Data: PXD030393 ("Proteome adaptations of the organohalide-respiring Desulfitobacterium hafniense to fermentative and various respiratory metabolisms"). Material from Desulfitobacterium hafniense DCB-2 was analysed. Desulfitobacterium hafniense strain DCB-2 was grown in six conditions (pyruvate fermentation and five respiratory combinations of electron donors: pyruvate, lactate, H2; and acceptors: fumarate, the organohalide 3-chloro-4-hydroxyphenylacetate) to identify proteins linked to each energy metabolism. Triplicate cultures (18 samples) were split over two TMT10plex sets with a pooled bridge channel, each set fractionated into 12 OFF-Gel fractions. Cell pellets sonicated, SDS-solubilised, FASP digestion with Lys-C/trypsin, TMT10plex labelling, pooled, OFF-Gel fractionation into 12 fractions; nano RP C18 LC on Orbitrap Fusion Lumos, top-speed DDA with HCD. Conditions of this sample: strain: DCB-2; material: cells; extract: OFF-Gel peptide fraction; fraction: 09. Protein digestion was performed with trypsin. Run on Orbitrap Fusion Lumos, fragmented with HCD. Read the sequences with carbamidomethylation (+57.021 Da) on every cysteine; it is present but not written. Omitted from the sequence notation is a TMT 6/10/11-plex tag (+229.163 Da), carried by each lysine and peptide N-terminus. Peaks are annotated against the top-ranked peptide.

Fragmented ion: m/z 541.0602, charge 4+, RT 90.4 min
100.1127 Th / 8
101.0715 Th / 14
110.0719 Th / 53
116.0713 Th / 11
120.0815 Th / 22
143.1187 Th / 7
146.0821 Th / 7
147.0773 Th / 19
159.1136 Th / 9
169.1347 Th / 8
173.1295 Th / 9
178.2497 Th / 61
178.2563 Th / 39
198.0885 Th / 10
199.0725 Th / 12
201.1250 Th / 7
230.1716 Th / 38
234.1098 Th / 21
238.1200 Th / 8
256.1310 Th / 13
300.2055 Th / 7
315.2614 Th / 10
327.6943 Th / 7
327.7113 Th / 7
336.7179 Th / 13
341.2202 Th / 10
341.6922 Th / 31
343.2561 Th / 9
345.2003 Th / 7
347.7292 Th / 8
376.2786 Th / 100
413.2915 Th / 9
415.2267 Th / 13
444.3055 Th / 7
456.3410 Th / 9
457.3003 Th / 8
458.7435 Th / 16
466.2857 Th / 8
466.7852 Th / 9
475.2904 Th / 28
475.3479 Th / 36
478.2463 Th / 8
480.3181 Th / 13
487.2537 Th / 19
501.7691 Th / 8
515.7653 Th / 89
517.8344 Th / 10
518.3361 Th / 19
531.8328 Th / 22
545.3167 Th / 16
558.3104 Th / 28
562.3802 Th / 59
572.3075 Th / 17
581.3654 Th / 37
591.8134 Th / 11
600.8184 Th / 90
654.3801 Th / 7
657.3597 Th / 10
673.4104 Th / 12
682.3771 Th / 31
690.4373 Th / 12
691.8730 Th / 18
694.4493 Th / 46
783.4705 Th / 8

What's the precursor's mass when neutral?
With 1.00728 as the proton mass, (m/z − 1.00728) × 4 = 2160.212 Da.

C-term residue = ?
The residue is lysine (K).

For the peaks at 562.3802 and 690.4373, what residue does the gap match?
The peaks are 128.0571 apart, matching glutamine (Q) with residue mass 128.0586.

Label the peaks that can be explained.
Imm-Q 101.0715
Imm-H 110.0719
Imm-F 120.0815
int(LS-CO) 173.1295
int(LS) 201.1250
intact tag 230.1716
y4-H2O++ 336.7179
int(GLGL) 341.2202
b4++ 341.6922
b1 345.2003
y1 376.2786
b5++ 415.2267
b6++ 458.7435
y2 475.3479
b7-H2O++ 478.2463
b7++ 487.2537
b8++ 515.7653
b3 545.3167
y3 562.3802
b9++ 572.3075
b10-H2O++ 591.8134
b10++ 600.8184
a4 654.3801
b11++ 657.3597
y4-NH3 673.4104
b4 682.3771
y4 690.4373
b12-H2O++ 691.8730

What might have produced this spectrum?
DLSHFSGGLGLSAQSVK - 99%

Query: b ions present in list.
b1, b3, b4, b5, b6, b7, b8, b9, b10 and b11.

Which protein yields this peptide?
Wadjet protein JetD C-terminal domain-containing protein (Dhaf_0671, B8FVV0), residues 244 to 260.

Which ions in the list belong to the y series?
y1, y2, y3 and y4.

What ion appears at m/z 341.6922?
That peak, m/z 341.6922, is b4++: the first 4 residues (DLSH), charge 2+.